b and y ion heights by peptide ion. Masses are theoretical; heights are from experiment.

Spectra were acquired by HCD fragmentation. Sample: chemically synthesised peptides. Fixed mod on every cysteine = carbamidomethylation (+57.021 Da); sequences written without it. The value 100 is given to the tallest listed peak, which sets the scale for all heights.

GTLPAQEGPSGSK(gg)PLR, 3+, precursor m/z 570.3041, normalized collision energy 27
159.08	3	b2
175.12	2	y1
385.26	9	y3
478.27	4	y8++
506.78	4	y9++
571.30	3	y10++
627.39	1	y4
635.33	5	y11++
670.85	7	y12++
711.35	2	b14++
714.43	2	y5
719.38	100	y13++
771.45	4	y6
775.92	7	y14++
858.48	2	y7
955.53	7	y8
1012.55	8	y9
1141.60	5	y10

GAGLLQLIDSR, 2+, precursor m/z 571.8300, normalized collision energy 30
129.07	6	b2
175.12	7	y1
186.09	27	b3
262.15	51	y2
299.17	43	b4
366.21	4	y6++
377.18	25	y3
412.26	22	b5
422.75	8	y7++
479.29	1	y8++
490.26	37	y4
540.31	5	b6
543.32	2	y10++
603.35	63	y5
653.40	6	b7
731.40	100	y6
766.48	2	b8
844.49	92	y7
957.57	3	y8
1014.59	10	y9

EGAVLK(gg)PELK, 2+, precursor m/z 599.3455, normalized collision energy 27
147.11	7	y1
187.07	8	b2
258.11	34	b3
260.20	16	y2
357.18	14	b4
421.26	20	y6++
470.26	7	b5
470.79	15	y7++
486.29	100	y4
506.31	5	y8++
534.82	3	y9++
712.40	15	b6
728.43	83	y5
841.51	100	y6
938.49	2	b8
940.58	29	y7
1011.62	4	y8

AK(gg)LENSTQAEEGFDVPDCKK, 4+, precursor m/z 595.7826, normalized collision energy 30
147.11	8	y1
275.21	3	y2
314.18	10	b2
324.16	17	y5++
373.70	9	y6++
379.20	3	b6++
427.27	9	b3
429.72	2	b7++
435.24	13	y3
504.74	3	y8++
529.27	3	b9++
533.26	16	y9++
550.27	7	y4
556.31	10	b4
597.78	14	y10++
647.32	100	y5
662.30	14	y11++
670.35	13	b5
697.82	39	y12++
746.39	19	y6
757.38	14	b6
761.85	20	y13++
812.37	4	y14++
858.43	4	b7
861.41	20	y7
1008.48	5	y8
1065.50	14	y9
1194.55	3	y10
1323.59	3	y11

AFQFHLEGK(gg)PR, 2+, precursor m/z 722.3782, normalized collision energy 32
175.12	7	y1
219.11	14	b2
272.17	14	y2
347.17	34	b3
475.76	33	y7++
549.30	7	y8++
571.33	41	y4
613.33	10	y9++
631.30	16	b5
686.86	11	y10++
700.37	68	y5
744.38	10	b6
813.46	100	y6
873.43	7	b7
950.52	82	y7
1097.59	47	y8
1172.58	7	b9
1225.64	12	y9

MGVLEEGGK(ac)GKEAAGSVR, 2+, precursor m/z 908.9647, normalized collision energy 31
175.12	12	y1
189.07	11	b2
288.14	61	b3
418.24	28	y4
560.32	28	y6
579.81	12	y12++
644.34	30	y13++
689.36	29	y7
708.86	15	y14++
765.40	63	y15++
814.93	10	y16++
817.45	16	y8
874.47	53	y9
1101.60	37	y11
1158.62	100	y12
1287.67	85	y13
1416.71	55	y14
1529.79	16	y15

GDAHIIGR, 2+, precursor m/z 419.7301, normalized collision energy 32
173.06	7	b2
175.12	27	y1
232.14	17	y2
298.19	49	y5++
333.71	16	y6++
345.22	66	y3
381.15	23	b4
391.22	6	y7++
458.31	100	y4
494.24	6	b5
595.37	25	y5
666.40	5	y6

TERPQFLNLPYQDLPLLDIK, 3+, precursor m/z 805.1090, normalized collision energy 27
147.11	5	y1
231.10	2	b2
260.20	12	y2
349.73	3	y6++
375.22	10	y3
380.19	5	b6++
387.20	6	b3
436.73	9	b7++
488.31	5	y4
493.76	42	b8++
550.30	56	b9++
598.82	9	b10++
601.39	2	y5
609.34	3	y10++
612.31	4	b5
657.87	100	y11++
698.44	51	y6
714.41	16	y12++
744.39	5	b12++
759.38	13	b6
801.90	9	b13++
811.53	15	y7
858.44	6	b14++
872.46	15	b7
906.97	1	b15++
926.56	31	y8
963.51	1	b16++
986.51	57	b8
1054.61	26	y9
1099.59	94	b9
1217.68	21	y10
1314.73	76	y11
1359.71	6	b11
1427.81	2	y12
1541.86	2	y13
1715.88	1	b14

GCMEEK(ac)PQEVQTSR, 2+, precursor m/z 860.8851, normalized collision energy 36
175.12	4	y1
218.06	22	b2
262.15	4	y2
349.10	5	b3
363.20	6	y3
472.74	2	y8++
478.14	3	b4
491.26	7	y4
590.33	12	y5
719.37	5	y6
847.43	5	y7
944.48	100	y8
1114.59	18	y9
1243.63	13	y10
1372.67	6	y11
1503.71	3	y12